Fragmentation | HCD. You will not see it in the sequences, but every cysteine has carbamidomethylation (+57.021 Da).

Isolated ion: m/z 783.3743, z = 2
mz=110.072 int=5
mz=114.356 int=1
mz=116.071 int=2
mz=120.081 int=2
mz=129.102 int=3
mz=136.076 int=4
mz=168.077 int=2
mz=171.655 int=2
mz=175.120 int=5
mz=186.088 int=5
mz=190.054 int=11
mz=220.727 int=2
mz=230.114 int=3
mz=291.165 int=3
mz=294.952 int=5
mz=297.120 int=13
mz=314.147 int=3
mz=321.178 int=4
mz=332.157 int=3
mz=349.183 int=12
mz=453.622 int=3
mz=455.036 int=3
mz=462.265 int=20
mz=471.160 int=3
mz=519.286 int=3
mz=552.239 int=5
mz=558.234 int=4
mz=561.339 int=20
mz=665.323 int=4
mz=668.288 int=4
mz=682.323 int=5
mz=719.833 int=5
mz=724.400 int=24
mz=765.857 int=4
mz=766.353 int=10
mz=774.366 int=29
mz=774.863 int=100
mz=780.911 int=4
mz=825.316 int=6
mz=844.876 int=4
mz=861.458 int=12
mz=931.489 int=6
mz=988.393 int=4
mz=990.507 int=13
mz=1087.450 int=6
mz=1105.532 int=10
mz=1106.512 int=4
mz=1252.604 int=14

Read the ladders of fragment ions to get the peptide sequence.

Converting the precursor at m/z 783.3743 (2+) to neutral mass gives 1564.734 Da.

y-ion series, C-terminus onward, starting at 19.018 (water plus a proton):
y1 175.120: +156.102 = R
y3 349.183: +174.063 = a gap consistent with S + S
y4 462.265: +113.082 = L/I
y5 561.339: +99.074 = V
y6 724.400: +163.061 = Y
y7 861.458: +137.058 = H
y8 990.507: +129.049 = E
y9 1105.532: +115.025 = D
y10 1252.604: +147.072 = F
How far from the last y ion to MH+? 313.14 = an unassigned stretch

b ladder, starting at 1.007 for a proton, read from the N-terminus:
b2 186.088: +185.081 = a gap, perhaps A + N, or G + Q
b3 314.147: +128.059 = Q

Result: [185.081]QFDEHYVL[174.063]R, incomplete where a mass is shown. L = Leu or Ile.

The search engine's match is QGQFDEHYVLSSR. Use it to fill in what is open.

QG weighs 185.080, for the gap of 185.081.
SS weighs 174.064, for the gap of 174.063.
Its calculated mass is 1564.727 Da, and the precursor gives 1564.734.

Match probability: 0.99
Annotated peaks:
110.072,imm(H)
120.081,imm(F)
136.076,imm(Y)
168.077,b2-H2O
175.120,y1
186.088,b2
297.120,b3-NH3
314.147,b3
332.157,y3-NH3
349.183,y3
462.265,y4
558.234,b5-H2O
561.339,y5
682.323,y11-NH3²⁺
724.400,y6
774.366,parent-H2O²⁺
774.863,parent-NH3²⁺
825.316,b7-NH3
861.458,y7
988.393,b8-NH3
990.507,y8
1087.450,b9-NH3
1105.532,y9
1252.604,y10